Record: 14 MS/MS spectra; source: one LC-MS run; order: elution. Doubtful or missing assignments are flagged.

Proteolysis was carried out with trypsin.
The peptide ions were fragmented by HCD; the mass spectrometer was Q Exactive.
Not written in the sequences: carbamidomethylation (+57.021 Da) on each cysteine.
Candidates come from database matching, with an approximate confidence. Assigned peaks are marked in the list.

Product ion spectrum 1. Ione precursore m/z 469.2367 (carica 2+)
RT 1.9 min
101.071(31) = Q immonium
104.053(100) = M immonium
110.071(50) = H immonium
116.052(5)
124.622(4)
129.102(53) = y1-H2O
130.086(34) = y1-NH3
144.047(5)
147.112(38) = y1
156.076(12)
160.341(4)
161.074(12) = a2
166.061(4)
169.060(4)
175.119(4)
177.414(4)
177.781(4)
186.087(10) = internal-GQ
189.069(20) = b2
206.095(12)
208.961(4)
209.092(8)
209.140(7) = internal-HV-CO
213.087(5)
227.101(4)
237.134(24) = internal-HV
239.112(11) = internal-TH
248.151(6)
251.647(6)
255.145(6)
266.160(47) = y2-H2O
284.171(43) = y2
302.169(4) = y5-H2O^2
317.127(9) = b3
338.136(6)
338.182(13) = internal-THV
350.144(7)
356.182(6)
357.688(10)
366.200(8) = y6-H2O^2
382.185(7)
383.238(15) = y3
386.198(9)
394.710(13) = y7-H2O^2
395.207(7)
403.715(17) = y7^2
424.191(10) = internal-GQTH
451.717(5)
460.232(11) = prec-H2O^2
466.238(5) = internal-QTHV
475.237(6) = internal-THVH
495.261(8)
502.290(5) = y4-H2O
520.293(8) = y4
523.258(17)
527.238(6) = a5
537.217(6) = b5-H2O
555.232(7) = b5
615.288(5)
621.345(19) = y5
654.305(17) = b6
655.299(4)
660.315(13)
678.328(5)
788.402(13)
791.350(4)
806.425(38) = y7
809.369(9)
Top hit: MGQTHVHK
Confidence in the match: 99%
Calculated mass: 936.4600 Da
Intensity explained: 75%
Bonds covered: 7 of 7
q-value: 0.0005
Precursor neutral mass: 936.459 Da

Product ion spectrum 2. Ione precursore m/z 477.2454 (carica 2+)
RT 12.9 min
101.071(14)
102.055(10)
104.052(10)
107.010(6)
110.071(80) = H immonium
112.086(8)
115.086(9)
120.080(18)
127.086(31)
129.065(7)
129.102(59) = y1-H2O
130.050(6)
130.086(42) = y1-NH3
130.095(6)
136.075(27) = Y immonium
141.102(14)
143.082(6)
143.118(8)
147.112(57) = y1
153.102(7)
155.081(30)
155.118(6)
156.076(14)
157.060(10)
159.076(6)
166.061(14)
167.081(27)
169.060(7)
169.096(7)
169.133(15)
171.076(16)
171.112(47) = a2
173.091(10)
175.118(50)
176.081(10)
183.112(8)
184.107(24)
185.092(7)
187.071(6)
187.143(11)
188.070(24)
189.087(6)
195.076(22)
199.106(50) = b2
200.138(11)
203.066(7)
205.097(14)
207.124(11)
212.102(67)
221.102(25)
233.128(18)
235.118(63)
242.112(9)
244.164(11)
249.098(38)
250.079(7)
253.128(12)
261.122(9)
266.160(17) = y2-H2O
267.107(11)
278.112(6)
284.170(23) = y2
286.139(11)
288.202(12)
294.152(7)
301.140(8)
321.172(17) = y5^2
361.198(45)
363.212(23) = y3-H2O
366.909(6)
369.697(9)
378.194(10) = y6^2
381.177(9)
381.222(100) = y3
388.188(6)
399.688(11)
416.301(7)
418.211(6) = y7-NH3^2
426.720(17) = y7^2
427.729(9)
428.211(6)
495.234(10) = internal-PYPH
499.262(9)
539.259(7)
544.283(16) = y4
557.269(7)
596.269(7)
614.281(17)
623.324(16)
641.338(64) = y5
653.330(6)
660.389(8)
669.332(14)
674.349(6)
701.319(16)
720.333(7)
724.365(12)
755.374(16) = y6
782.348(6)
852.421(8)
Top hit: TPNPYPHK
Confidence in the match: 99%
Calculated mass: 952.4767 Da
Intensity explained: 38%
Bonds covered: 7 of 7
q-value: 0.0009
Precursor neutral mass: 952.476 Da

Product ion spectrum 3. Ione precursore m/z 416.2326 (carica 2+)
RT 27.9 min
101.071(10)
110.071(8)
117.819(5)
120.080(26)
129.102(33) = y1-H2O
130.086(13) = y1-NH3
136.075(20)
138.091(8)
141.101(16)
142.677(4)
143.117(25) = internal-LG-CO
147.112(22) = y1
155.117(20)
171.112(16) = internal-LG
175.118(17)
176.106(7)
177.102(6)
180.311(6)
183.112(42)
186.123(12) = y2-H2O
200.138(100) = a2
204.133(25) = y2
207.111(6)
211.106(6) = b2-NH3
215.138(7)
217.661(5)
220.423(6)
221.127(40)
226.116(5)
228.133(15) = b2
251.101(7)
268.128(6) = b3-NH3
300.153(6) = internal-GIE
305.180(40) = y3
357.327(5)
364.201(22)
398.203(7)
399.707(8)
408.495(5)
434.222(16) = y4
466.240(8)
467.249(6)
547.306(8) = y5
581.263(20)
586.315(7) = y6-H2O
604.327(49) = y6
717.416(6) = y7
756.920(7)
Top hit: NLGIETGK
Confidence in the match: 99%
Calculated mass: 830.4498 Da
Intensity explained: 53%
Bonds covered: 7 of 7
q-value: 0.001
Precursor neutral mass: 830.451 Da

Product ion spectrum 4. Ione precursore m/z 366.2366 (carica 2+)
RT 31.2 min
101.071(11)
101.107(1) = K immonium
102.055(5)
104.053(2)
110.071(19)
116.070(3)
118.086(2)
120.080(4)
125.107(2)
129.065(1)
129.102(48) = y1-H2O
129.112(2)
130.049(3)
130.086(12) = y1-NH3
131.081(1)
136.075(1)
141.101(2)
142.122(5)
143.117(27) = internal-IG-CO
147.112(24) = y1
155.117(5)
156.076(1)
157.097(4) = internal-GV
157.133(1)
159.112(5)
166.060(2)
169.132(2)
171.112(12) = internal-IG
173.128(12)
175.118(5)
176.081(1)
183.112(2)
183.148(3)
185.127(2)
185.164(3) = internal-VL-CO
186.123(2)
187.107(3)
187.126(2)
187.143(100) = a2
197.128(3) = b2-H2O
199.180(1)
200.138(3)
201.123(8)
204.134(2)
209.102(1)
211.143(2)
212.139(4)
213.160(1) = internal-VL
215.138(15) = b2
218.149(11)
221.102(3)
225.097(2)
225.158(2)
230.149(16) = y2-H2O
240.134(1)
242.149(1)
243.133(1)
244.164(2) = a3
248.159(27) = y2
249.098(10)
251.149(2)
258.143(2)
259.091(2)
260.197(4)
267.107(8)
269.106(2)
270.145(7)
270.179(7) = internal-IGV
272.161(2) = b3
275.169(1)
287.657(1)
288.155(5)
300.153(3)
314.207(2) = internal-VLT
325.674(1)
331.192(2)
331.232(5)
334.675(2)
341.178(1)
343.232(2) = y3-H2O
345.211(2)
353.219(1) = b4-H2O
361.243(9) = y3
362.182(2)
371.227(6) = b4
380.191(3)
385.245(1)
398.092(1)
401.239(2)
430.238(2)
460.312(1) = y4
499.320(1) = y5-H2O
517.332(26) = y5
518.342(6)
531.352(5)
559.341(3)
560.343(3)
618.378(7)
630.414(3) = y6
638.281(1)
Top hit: TIGVLTK
Confidence in the match: 80%
Not ruled out: TLGVITK - 20%
The I/L forms fit the peaks equally well.
Precursor neutral mass: 730.459 Da

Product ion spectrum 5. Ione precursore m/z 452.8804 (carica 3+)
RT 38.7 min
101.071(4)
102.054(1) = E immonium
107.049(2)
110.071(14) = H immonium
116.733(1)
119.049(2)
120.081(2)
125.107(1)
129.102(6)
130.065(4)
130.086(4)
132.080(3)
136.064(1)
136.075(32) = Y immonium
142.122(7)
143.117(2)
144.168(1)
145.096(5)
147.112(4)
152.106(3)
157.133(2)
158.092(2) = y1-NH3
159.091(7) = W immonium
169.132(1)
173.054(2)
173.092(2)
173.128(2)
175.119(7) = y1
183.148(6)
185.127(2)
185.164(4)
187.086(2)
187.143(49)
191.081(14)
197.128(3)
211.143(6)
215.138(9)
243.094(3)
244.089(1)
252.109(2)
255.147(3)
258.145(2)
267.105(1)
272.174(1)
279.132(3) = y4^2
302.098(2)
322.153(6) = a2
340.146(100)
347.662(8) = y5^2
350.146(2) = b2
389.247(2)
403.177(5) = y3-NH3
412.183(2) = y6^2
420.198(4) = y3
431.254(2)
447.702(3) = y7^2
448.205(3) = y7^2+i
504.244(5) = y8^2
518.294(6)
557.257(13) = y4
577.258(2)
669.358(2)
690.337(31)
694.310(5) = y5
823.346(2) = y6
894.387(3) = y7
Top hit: YWLAEHHNMR
Confidence in the match: 99%
Calculated mass: 1355.6193 Da
Intensity explained: 28%
Bonds covered: 7 of 9
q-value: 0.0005
Precursor neutral mass: 1355.619 Da

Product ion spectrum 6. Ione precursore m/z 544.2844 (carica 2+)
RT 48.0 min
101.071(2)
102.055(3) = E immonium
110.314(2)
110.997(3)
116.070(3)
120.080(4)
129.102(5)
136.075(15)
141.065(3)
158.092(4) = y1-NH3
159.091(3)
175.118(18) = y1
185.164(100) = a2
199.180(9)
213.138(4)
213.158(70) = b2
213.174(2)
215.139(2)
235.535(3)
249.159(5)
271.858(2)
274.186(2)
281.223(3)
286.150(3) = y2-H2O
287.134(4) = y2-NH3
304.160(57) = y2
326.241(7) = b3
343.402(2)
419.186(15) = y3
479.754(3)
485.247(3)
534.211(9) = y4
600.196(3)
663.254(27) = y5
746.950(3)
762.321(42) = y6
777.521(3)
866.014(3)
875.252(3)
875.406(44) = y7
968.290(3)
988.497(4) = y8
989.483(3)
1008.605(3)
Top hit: VLIVEDDER
Confidence in the match: 99%
Calculated mass: 1086.5557 Da
Intensity explained: 80%
Bonds covered: 8 of 8
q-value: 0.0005
Precursor neutral mass: 1086.554 Da

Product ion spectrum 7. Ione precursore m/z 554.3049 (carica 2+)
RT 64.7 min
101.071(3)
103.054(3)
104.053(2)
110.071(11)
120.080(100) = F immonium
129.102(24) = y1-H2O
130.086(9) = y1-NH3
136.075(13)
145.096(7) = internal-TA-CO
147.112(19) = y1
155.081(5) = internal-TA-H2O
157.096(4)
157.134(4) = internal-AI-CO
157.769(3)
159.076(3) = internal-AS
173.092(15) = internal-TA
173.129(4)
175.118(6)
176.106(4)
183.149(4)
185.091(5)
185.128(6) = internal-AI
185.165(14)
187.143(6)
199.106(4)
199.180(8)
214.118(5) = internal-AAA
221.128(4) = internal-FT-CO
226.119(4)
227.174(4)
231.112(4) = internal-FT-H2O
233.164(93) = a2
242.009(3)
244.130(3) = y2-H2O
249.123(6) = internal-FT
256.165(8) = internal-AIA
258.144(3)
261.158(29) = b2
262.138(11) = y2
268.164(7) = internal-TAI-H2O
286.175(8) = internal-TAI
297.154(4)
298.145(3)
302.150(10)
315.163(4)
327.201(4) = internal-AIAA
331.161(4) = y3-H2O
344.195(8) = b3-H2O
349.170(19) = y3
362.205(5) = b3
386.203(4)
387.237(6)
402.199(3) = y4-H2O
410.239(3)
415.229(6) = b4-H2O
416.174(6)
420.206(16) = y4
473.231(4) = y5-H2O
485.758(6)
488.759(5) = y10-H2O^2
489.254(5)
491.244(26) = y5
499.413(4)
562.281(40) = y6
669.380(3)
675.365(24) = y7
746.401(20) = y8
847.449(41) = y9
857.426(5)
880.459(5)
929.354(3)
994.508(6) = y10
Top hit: LFTAIAAASDK
Confidence in the match: 99%
Calculated mass: 1106.5972 Da
Intensity explained: 77%
Bonds covered: 10 of 10
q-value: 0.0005
Precursor neutral mass: 1106.595 Da

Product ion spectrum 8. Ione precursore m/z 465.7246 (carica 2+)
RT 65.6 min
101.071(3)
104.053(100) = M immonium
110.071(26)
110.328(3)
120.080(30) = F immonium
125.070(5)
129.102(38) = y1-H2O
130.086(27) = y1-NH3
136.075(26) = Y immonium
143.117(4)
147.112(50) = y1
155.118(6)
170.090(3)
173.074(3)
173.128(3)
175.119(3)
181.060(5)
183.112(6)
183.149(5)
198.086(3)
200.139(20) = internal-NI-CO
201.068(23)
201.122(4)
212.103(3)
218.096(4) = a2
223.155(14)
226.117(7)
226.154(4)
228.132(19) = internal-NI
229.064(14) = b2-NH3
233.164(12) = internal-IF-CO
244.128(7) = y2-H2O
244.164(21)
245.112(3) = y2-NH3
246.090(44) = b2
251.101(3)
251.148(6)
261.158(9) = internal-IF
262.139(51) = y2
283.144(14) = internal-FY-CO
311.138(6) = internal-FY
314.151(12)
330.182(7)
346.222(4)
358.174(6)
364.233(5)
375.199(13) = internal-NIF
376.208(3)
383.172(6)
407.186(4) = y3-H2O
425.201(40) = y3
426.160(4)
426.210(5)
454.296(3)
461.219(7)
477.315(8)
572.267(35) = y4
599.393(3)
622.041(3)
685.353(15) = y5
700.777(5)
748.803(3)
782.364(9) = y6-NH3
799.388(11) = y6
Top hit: MNIFYDK
Confidence in the match: 99%
Calculated mass: 929.4317 Da
Intensity explained: 71%
Bonds covered: 6 of 6
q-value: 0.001
Precursor neutral mass: 929.435 Da

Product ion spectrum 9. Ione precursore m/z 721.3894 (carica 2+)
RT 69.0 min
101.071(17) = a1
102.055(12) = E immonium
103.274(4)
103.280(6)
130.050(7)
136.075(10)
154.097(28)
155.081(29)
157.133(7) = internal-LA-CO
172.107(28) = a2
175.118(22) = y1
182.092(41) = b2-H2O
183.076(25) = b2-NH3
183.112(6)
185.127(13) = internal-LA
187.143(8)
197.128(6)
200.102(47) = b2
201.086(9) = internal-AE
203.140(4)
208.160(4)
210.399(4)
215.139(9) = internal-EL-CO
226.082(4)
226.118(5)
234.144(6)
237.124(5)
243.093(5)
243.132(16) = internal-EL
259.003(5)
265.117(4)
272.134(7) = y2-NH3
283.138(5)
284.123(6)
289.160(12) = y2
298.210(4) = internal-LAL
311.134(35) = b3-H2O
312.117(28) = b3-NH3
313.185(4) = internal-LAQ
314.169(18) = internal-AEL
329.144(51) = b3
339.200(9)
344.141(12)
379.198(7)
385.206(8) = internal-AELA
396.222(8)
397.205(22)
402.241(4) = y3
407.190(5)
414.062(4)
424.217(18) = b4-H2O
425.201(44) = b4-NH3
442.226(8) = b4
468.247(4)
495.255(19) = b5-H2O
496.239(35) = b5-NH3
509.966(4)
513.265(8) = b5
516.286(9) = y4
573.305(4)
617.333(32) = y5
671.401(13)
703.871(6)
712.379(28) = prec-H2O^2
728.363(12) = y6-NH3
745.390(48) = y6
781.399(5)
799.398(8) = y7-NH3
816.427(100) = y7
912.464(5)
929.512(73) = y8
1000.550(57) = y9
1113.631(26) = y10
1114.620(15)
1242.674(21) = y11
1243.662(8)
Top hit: QAELALAQTNLNR
Confidence in the match: 99%
Calculated mass: 1440.7685 Da
Intensity explained: 77%
Bonds covered: 11 of 12
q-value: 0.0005
Precursor neutral mass: 1440.764 Da

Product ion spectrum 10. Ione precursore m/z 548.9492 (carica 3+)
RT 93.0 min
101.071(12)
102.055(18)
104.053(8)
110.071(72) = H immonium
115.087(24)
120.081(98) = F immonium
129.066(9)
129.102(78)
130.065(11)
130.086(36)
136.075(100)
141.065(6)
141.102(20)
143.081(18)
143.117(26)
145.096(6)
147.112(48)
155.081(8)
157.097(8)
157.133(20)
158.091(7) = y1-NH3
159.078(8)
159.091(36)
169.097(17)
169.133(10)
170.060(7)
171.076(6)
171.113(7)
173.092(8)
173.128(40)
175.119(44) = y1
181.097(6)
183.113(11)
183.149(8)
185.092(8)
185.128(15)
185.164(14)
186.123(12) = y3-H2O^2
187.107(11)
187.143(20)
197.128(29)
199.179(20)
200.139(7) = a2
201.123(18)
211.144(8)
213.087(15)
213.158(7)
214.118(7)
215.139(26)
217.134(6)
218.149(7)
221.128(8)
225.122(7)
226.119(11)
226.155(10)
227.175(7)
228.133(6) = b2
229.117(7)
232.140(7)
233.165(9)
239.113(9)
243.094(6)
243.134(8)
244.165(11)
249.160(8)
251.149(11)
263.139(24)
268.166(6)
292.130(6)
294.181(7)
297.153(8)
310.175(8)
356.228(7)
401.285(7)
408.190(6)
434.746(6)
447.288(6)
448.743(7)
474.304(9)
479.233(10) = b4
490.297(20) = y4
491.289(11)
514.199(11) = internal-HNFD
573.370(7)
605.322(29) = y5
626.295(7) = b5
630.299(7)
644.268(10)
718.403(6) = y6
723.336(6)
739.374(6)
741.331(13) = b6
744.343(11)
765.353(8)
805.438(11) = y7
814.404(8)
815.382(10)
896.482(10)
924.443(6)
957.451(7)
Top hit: NLHNFDVSLDTTLR
Confidence in the match: 99%
Calculated mass: 1643.8267 Da
Intensity explained: 23%
Bonds covered: 9 of 13
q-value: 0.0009
Precursor neutral mass: 1643.826 Da

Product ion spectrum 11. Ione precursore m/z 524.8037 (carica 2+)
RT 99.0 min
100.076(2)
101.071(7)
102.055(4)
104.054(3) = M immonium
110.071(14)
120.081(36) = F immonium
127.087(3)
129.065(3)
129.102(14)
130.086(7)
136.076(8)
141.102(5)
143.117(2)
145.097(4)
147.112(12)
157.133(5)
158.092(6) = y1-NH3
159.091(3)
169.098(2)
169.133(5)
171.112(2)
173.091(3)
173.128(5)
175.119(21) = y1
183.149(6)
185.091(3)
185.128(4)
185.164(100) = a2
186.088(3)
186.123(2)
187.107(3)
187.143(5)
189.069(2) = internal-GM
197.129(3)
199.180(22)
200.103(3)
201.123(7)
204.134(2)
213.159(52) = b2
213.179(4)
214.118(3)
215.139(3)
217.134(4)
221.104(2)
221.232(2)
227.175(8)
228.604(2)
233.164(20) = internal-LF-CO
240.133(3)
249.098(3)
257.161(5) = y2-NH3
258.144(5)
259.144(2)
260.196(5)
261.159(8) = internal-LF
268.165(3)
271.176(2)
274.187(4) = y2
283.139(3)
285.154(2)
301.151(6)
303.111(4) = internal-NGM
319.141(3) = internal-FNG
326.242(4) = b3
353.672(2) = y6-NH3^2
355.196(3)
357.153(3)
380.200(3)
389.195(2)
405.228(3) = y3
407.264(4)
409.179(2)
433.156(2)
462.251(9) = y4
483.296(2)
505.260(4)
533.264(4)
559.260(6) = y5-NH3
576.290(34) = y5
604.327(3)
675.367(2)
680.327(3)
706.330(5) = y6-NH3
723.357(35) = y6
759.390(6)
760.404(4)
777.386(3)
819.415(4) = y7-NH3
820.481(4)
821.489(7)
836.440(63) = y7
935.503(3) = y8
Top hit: LVLFNGMVR
Confidence in the match: 99%
Calculated mass: 1047.5899 Da
Intensity explained: 59%
Bonds covered: 8 of 8
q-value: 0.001
Precursor neutral mass: 1047.593 Da

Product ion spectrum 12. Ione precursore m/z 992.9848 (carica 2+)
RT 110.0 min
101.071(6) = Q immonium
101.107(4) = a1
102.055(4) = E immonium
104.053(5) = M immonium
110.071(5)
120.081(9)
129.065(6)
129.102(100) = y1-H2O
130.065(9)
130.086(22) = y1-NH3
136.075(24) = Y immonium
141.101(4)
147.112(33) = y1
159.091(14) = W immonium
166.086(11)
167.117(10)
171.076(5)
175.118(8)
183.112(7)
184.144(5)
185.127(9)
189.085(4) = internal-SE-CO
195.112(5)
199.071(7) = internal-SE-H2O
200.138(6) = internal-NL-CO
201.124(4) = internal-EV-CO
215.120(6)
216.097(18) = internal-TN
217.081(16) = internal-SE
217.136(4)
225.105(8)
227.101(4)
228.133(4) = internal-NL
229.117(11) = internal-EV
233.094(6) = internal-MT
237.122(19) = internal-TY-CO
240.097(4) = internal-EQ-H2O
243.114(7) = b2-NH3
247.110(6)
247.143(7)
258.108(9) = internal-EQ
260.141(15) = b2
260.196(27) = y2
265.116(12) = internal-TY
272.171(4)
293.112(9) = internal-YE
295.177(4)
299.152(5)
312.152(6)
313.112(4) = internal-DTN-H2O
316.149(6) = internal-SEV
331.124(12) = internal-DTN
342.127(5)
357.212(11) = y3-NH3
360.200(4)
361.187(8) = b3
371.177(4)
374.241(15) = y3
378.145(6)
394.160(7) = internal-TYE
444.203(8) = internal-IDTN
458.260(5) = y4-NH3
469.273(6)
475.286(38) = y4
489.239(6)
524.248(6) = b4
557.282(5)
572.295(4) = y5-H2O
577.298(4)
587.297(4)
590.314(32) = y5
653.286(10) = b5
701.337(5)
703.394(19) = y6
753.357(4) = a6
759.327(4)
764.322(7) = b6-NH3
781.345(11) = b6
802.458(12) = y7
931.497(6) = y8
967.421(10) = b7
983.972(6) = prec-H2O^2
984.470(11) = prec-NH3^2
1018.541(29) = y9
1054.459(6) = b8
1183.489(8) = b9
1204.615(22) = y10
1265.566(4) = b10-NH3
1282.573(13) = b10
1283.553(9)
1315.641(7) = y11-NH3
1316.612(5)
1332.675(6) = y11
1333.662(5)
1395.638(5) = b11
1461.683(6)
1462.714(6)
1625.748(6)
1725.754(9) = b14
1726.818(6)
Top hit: KMTYEQWSEVIDTNLK
Confidence in the match: 99%
Calculated mass: 1983.9612 Da
Intensity explained: 76%
Bonds covered: 14 of 15
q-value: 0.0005
Precursor neutral mass: 1983.955 Da

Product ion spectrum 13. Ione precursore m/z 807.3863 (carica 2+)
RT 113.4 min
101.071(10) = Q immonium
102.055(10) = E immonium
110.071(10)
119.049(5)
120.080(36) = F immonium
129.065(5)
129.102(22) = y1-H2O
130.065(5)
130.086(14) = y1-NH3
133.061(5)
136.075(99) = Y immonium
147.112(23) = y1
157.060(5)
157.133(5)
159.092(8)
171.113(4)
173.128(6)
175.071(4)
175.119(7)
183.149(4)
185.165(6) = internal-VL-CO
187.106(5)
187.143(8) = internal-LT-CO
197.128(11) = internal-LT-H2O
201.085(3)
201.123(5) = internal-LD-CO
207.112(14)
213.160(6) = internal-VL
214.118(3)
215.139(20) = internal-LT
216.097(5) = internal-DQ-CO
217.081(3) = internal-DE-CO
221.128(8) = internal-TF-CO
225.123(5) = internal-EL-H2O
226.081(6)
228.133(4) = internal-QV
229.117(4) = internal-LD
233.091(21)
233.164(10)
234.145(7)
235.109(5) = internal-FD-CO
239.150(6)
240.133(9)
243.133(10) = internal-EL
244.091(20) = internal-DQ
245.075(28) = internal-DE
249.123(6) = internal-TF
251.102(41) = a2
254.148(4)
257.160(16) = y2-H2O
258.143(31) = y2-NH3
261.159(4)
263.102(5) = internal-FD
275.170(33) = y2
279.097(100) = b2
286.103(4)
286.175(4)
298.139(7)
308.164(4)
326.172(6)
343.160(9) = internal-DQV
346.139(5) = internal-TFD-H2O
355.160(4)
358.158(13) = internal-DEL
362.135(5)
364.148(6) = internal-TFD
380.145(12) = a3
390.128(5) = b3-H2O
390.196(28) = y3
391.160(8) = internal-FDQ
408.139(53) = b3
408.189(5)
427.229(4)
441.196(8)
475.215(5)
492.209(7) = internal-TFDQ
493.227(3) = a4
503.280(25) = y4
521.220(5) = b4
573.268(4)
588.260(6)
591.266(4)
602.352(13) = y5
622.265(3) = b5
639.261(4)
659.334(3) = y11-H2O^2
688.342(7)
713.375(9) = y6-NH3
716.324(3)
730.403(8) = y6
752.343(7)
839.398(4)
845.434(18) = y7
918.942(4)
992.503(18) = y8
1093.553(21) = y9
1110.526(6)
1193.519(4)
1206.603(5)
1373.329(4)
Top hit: YDELTFDQVLDQK
Confidence in the match: 99%
Calculated mass: 1612.7621 Da
Intensity explained: 76%
Bonds covered: 11 of 12
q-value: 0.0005
Precursor neutral mass: 1612.758 Da

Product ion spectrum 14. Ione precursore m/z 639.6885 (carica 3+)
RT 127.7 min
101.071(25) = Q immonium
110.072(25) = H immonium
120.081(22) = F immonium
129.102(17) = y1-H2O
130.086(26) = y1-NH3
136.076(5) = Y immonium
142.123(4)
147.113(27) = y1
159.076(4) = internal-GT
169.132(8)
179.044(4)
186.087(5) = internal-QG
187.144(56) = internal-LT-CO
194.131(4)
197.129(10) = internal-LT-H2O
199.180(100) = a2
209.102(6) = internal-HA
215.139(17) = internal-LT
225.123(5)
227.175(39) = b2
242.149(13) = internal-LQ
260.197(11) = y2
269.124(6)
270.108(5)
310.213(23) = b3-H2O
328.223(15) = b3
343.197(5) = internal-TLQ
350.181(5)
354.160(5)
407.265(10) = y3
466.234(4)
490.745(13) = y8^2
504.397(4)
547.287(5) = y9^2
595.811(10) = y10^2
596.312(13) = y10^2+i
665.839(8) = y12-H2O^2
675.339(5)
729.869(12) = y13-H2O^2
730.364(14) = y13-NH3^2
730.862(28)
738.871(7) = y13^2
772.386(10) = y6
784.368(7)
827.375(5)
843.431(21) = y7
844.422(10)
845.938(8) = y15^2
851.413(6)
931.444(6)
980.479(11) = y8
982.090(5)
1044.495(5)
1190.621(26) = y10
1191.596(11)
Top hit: ILTLQGTPLHAYSDFLK
Confidence in the match: 99%
Calculated mass: 1916.0407 Da
Intensity explained: 81%
Bonds covered: 11 of 16
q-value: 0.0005
Precursor neutral mass: 1916.044 Da